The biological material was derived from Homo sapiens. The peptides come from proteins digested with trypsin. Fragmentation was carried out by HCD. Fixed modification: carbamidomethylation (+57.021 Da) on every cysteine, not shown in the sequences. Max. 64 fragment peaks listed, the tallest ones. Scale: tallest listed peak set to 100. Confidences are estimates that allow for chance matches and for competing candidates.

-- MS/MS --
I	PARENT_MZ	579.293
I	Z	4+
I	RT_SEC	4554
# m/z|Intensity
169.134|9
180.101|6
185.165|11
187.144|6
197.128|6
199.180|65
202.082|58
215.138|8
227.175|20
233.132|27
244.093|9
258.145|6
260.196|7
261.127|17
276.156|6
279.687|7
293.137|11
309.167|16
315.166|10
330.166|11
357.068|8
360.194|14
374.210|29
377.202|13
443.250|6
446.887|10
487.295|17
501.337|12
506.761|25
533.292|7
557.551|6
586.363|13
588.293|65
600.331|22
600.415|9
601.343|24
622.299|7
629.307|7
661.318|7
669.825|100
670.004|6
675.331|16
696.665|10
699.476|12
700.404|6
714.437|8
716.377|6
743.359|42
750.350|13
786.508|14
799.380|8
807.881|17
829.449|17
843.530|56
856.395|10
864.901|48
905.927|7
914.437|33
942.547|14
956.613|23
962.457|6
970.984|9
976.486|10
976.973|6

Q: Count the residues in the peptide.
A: Its length is 19 residues.

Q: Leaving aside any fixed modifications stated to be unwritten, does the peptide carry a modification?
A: Yes. Reportable: oxidation on M3.

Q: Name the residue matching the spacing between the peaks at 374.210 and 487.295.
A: The residue matching the gap of 113.085 is leucine or isoleucine (L/I), residue mass 113.084.

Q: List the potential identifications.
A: LIM(ox)LVNEFYYGRHEGVTEK
Conf.: 0.99
Alternative assignments: none in contention

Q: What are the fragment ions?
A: y3-H2O++ = 180.10, a2+ = 199.18, b2+ = 227.18, internal-IM(ox)-CO = 233.13, internal-NE = 244.09, y2-H2O+ = 258.15, internal-IM(ox) = 261.13, y2+ = 276.16, internal-VTE = 330.17, internal-M(ox)LV = 360.19, b3+ = 374.21, y3+ = 377.20, y11+++ = 446.89, b4+ = 487.30, y9++ = 506.76, y5+ = 533.29, b5+ = 586.36, y10++ = 588.29, y11-NH3++ = 661.32, y11++ = 669.83, y17+++ = 696.67, b6+ = 700.40, y12++ = 743.36, y13++ = 807.88, b7+ = 829.45, y14-NH3++ = 856.40, y14++ = 864.90, y15-NH3++ = 905.93, y15++ = 914.44, y16-NH3++ = 962.46, y16++ = 970.98

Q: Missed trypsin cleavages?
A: It contains 1, located after R12.